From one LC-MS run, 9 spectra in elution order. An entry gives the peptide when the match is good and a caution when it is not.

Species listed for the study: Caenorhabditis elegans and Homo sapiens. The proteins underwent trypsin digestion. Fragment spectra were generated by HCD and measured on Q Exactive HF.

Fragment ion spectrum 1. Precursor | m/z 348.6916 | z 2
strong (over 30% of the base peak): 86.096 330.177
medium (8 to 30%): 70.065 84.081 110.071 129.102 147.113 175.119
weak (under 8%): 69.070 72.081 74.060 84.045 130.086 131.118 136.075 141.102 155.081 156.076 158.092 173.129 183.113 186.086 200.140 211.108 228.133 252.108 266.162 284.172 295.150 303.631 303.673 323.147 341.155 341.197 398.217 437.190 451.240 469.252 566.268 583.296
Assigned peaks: 147.11 -> y1, 284.17 -> y2, 341.20 -> y3, 398.22 -> y4, 469.25 -> y5, 583.30 -> y6, 228.13 -> b2, 129.10 -> y1-H2O, 130.09 -> y1-NH3, 266.16 -> y2-H2O, 566.27 -> y6-NH3, 211.11 -> b2-NH3, 200.14 -> a2, 158.09 -> int(NA-CO), 186.09 -> int(NA), 252.11 -> int(GGH), 323.15 -> int(AGGH), 84.08 -> imm K-NH3, 86.10 -> imm L/I, 110.07 -> imm H
Likeliest peptide: INAGGHK
Match probability: 0.99
Close rivals: none
Mods: none | Monoisotopic mass: 695.3715 Da | Precursor error: -4.1 ppm | Share of listed intensity explained: 66%

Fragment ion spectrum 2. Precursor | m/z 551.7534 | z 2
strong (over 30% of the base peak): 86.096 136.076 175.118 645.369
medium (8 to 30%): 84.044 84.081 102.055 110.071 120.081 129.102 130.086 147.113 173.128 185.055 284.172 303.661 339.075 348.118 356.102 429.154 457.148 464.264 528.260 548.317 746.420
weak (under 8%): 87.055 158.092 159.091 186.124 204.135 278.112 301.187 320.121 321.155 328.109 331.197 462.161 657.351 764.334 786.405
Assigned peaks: 147.11 -> y1, 284.17 -> y2, 528.26 -> y4, 185.06 -> b2, 348.12 -> b3, 462.16 -> b4, 129.10 -> y1-H2O, 130.09 -> y1-NH3, 464.26 -> y4-CH4SO, 320.12 -> a3, 278.11 -> int(YN), 84.08 -> imm K-NH3, 86.10 -> imm L/I, 87.06 -> imm N, 110.07 -> imm H, 136.08 -> imm Y
Likeliest peptide: SN[-17.0265]YNLPM[+15.9949]HK
Match probability: 0.65
Close rivals: SNYN[-17.0265]LPM[+15.9949]HK - 0.10
Too few site-determining ions to place the modification firmly.

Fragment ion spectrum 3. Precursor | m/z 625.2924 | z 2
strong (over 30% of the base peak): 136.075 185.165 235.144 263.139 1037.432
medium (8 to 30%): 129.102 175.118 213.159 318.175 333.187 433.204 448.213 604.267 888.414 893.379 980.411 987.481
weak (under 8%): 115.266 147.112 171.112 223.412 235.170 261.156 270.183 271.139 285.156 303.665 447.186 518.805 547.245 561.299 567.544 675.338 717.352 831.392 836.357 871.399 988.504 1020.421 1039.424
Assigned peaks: 175.12 -> y1, 333.19 -> y3, 448.21 -> y4, 561.30 -> y5, 836.36 -> y7, 893.38 -> y8, 447.19 -> y8++, 980.41 -> y9, 1037.43 -> y10, 213.16 -> b2, 270.18 -> b3, 1020.42 -> y10-NH3, 185.17 -> a2, 171.11 -> int(IG)
Likeliest peptide: VIGSGC[+57.0215]N[+0.9840]LDSAR
Match probability: 0.95
Close rivals: none
Mods: carbamidomethylation on C6 and deamidation on N7 | Monoisotopic mass: 1248.5769 Da | Precursor error: -5.3 ppm | Share of listed intensity explained: 43%

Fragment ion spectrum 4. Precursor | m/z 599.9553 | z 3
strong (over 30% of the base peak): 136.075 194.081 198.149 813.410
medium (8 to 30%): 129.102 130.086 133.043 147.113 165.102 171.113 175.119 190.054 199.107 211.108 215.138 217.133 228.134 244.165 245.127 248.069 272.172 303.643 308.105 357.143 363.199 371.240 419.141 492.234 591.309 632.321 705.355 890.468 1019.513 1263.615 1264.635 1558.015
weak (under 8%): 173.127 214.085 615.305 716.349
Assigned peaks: 175.12 -> y1, 363.20 -> y3, 492.23 -> y4, 591.31 -> y5, 705.36 -> y6, 890.47 -> y7, 1019.51 -> y8, 1263.62 -> y10, 632.32 -> y10++, 228.13 -> b2, 211.11 -> b2-NH3, 133.04 -> imm C(cam)
Likeliest peptide: VQFC[+57.0215]PFEK[+57.0215]NVESTR
Match probability: 0.75
Close rivals: none

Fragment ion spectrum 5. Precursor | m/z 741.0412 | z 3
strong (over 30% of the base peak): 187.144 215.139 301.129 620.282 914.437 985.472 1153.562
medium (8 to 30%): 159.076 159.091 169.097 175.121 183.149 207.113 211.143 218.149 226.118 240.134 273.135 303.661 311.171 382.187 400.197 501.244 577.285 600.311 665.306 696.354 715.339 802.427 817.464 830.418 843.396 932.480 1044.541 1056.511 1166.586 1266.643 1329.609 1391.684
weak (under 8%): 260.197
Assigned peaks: 218.15 -> y2, 817.46 -> y6, 932.48 -> y7, 1166.59 -> y9, 1391.68 -> y11, 696.35 -> y11++, 301.13 -> b2, 400.20 -> b3, 620.28 -> b5, 830.42 -> b7, 382.19 -> b3-H2O, 273.14 -> a2, 802.43 -> a7, 501.24 -> int(K[+57.0215]EW), 600.31 -> int(K[+57.0215]EWV), 159.09 -> imm W
Likeliest peptide: HYVYGPLPQSFDK[+57.0215]EWVAK
Match probability: 0.35
Close rivals: none

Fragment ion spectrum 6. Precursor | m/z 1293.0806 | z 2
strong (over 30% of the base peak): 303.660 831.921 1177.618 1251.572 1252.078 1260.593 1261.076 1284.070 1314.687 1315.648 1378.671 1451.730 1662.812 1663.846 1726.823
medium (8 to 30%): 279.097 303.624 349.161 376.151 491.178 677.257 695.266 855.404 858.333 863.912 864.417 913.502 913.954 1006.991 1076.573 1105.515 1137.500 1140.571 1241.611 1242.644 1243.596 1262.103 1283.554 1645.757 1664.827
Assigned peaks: 1140.57 -> y9, 1241.61 -> y10, 1378.67 -> y11, 1726.82 -> y14, 863.91 -> y14++, 695.27 -> b5, 858.33 -> b6, 913.50 -> y8-CH4SO, 1076.57 -> y9-CH4SO, 1177.62 -> y10-CH4SO, 1451.73 -> y12-CH4SO, 831.92 -> y14-CH4SO++, 855.40 -> y14-NH3++, 376.15 -> b3-H2O, 491.18 -> b4-H2O, 677.26 -> b5-H2O, 1283.55 -> parent-H2O++, 1284.07 -> parent-NH3++, 349.16 -> int(PNH), 864.42 -> y14++ iso1
Likeliest peptide: ETYDWYPNHHTYAELM[+15.9949]QTLR via the M+1 peak
Match probability: 0.90
Close rivals: none
Mods: oxidation on M16 | Monoisotopic mass: 2583.1489 Da | Share of listed intensity explained: 40%

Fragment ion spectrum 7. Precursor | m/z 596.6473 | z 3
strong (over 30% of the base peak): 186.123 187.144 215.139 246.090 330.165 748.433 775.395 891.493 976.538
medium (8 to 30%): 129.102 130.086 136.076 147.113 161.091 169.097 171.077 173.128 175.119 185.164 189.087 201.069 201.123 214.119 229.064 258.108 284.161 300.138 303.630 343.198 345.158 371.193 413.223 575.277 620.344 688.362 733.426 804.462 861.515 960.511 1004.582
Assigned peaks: 147.11 -> y1, 575.28 -> y5, 688.36 -> y6, 775.40 -> y7, 960.51 -> y8, 246.09 -> b2, 345.16 -> b3, 129.10 -> y1-H2O, 130.09 -> y1-NH3, 330.17 -> y3-NH3, 229.06 -> b2-NH3, 258.11 -> int(ADA), 371.19 -> int(LADA)
Likeliest peptide: MNVLADALK[+57.0215]SINNAEK
Match probability: 0.40
Close rivals: none

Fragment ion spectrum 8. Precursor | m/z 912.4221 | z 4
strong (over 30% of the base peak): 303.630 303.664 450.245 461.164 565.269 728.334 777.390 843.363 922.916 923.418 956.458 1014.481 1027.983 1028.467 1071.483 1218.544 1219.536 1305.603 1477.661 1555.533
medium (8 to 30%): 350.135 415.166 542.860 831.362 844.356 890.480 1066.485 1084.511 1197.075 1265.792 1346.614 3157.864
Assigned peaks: 450.25 -> y3, 565.27 -> y4, 728.33 -> y5, 843.36 -> y6, 956.46 -> y7, 1071.48 -> y8, 1218.54 -> y9, 922.92 -> b17++, 1027.98 -> b19++, 1084.51 -> b20++, 1066.49 -> b29+++, 350.14 -> int(SFD), 923.42 -> b17++ iso1
Likeliest peptide: RSAAEMYGSVTEH[+57.0215]PSPSPLLSSSFDLDYDFQR
Match probability: 0.10
Close rivals: RSAAE[+57.0215]MYGSVTEHPSPSPLLSSSFDLDYDFQR - 0.10; [+57.0215]-RSAAEMYGSVTEHPSPSPLLSSSFDLDYDFQR - 0.05
Too few site-determining ions to place the modification firmly.

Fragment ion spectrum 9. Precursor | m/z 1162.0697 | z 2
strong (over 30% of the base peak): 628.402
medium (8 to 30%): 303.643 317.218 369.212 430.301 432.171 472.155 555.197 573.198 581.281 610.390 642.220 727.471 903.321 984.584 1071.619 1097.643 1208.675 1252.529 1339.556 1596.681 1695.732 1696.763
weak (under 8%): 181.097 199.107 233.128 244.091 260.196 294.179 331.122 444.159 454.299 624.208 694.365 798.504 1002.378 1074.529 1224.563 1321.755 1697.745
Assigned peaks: 260.20 -> y2, 317.22 -> y3, 430.30 -> y4, 628.40 -> y6, 727.47 -> y7, 798.50 -> y8, 984.58 -> y9, 1071.62 -> y10, 1208.68 -> y11, 1321.76 -> y12, 1002.38 -> b8, 1252.53 -> b10, 1339.56 -> b11, 1596.68 -> b13, 1695.73 -> b14, 610.39 -> y6-H2O, 181.10 -> int(PT-H2O), 199.11 -> int(PT), 244.09 -> int(QD), 369.21 -> int(AVPT)
Likeliest peptide: M[+15.9949]MITS[+79.9663]QDVLHSWAVPTLGLK
Match probability: 0.60
Close rivals: MM[+15.9949]IT[+79.9663]SQDVLHSWAVPTLGLK - 0.20; M[+15.9949]MIT[+79.9663]SQDVLHSWAVPTLGLK - 0.10
Too few site-determining ions to place the modification firmly.